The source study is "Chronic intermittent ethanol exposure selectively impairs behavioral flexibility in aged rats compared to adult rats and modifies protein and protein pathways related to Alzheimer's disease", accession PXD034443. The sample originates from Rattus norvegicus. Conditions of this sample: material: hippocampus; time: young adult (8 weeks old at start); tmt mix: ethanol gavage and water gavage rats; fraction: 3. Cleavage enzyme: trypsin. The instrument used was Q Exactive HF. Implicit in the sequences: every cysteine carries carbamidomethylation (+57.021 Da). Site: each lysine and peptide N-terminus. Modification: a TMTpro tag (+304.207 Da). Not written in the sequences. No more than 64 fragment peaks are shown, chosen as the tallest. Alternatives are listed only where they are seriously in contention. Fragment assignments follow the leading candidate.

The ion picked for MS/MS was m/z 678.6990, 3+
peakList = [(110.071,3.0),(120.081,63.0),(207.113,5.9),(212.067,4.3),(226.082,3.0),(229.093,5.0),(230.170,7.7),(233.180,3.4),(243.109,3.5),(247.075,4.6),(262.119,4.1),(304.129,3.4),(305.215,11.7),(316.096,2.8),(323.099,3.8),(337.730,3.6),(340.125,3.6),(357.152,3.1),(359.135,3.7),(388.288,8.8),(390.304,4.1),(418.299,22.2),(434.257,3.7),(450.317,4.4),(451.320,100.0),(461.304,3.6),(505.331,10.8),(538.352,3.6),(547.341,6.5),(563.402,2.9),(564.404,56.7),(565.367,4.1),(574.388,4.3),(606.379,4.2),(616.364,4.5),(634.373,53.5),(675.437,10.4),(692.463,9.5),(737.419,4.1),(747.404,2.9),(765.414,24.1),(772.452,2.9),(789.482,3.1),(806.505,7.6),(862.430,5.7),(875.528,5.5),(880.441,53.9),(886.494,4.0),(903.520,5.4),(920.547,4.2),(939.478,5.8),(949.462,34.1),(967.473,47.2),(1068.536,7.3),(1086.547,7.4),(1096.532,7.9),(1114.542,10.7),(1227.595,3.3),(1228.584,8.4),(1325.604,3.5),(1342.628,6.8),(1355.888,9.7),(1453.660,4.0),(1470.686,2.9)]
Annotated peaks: 451.320 is y1 | 120.081 is imm F | 564.404 is y2 | 880.441 is b5 | 634.373 is b3 | 967.473 is b6 | 949.462 is b6-H2O | 765.414 is b4 | 418.299 is b1 | 305.215 is whole tag | 505.331 is b2 | 1114.542 is b7 | 675.437 is y3-NH3 | 692.463 is y3 | 1228.584 is b8 | 1096.532 is b7-H2O | 806.505 is y4 | 1086.547 is a7 | 1342.628 is b9 | 939.478 is a6 | 862.430 is b5-H2O | 903.520 is y5-NH3 | 229.093 is internal-NN | 247.075 is internal-MD | 616.364 is b3-H2O | 920.547 is y5 | 606.379 is a3 | 262.119 is internal-FN | 390.304 is a1 | 737.419 is a4 | 1453.660 is b10-NH3 | 1325.604 is b9-NH3 | 243.109 is internal-NQ | 789.482 is y4-NH3 | 357.152 is internal-NNQ | 1470.686 is b10 | 747.404 is b4-H2O
Top hit: LSEMDSFNNQLK (very high)
Formula: C76[13C]14H146N18[15N]4O28S | Mass error: +0.1 ppm | Explained intensity: 83% | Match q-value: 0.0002 | Measured neutral mass: 2033.075 Da | Residues the ladder does not order: none